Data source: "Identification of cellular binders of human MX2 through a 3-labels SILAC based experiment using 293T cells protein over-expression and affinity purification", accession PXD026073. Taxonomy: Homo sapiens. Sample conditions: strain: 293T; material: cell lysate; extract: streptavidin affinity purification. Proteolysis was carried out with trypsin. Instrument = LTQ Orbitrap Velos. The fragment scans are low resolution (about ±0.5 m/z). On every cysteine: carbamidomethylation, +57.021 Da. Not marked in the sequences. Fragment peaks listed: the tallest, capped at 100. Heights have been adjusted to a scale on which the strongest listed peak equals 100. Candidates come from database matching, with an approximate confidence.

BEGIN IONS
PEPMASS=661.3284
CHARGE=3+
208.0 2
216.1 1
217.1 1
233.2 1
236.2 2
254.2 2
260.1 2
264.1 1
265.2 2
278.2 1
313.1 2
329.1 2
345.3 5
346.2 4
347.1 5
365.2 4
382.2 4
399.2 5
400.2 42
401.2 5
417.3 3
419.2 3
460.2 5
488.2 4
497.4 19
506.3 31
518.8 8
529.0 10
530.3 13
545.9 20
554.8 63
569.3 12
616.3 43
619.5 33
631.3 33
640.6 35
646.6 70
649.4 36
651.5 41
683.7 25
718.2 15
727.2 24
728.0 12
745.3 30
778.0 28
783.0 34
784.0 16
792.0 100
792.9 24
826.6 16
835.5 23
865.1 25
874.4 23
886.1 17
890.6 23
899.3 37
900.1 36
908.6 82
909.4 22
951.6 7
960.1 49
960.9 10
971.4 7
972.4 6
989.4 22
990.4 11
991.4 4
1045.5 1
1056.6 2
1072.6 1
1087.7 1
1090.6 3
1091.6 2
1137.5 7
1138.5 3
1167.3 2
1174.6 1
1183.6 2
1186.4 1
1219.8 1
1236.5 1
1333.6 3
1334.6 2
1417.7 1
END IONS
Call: R[+10.0083]SYLTPVR[+10.0083]DEESESQR[+10.0083]
Posterior probability: 0.99
Chemical formula: C62[13C]18H130N14[15N]12O31
Calculated mass: 1980.9643 Da
Mass error: -0.5 ppm
Backbone bonds with an ion: 12 of 15
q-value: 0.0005
Observed mass: 1980.963 Da
Residues the ladder does not order: P6-R8, S12-E13
Peaks accounted for: 236.2 b2-H2O; 313.1 y2; 382.2 y3-H2O; 399.2 b3-H2O; 400.2 y3; 401.2 y3 iso1; 417.3 b3; 497.4 b8 2+; 530.3 b4; 545.9 b9-H2O 2+; 554.8 b9 2+; 569.3 y9-H2O 2+; 616.3 y5; 619.5 b10 2+; 631.3 b5; 683.7 b11 2+; 727.2 y12 2+ or b12 2+; 745.3 y6; 783.0 b13-H2O 2+ or y13 2+; 792.0 b13 2+; 826.6 b14-H2O 2+; 835.5 b14 2+; 865.1 y14 2+; 874.4 y7; 890.6 b15-H2O 2+; 899.3 b15 2+; 908.6 y15 2+; 971.4 y8-H2O; 989.4 y8; 990.4 y8 iso1; 1090.6 b9-H2O; 1137.5 y9-H2O; 1333.6 y11-H2O